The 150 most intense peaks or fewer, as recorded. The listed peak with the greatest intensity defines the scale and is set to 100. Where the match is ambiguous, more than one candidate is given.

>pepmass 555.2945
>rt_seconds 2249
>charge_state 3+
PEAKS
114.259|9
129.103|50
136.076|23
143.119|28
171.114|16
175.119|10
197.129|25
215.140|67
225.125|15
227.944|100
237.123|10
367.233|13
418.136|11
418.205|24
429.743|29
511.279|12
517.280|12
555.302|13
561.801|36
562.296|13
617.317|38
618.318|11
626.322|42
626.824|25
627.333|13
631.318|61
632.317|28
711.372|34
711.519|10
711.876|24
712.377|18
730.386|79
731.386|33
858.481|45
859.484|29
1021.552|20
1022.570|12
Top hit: ELGLETYKVNVNER
Confidence: leaning, 70%
Also possible: ELGIETYKVNVNER, doubtful, 30%
Leucine and isoleucine cannot be told apart here.
Measured neutral mass: 1662.862 Da
Peak identities under the best match: 136.076 imm Y, 143.119 LG-CO internal, 171.114 LG internal, 175.119 y1, 215.140 a2, 225.125 b2-H2O, 418.205 y3, 429.743 y7(2+), 511.279 y8(2+), 517.280 y4, 561.801 y9(2+), 617.317 y10-H2O(2+), 626.322 y10(2+), 626.824 y10(2+)+i, 631.318 y5, 632.317 y5+i, 711.372 y12(2+), 711.876 y12(2+)+i, 712.377 y12(2+)+2i, 730.386 y6, 731.386 y6+i, 858.481 y7, 859.484 y7+i, 1021.552 y8

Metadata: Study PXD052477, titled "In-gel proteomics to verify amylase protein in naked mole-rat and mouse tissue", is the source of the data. Organisms in this study: Mus musculus and Heterocephalus glaber. Recorded for this sample: extract: in-gel tryptic digest. The proteins had been digested by trypsin. Peptides were fragmented with HCD and the spectra were recorded on Orbitrap Exploris 480.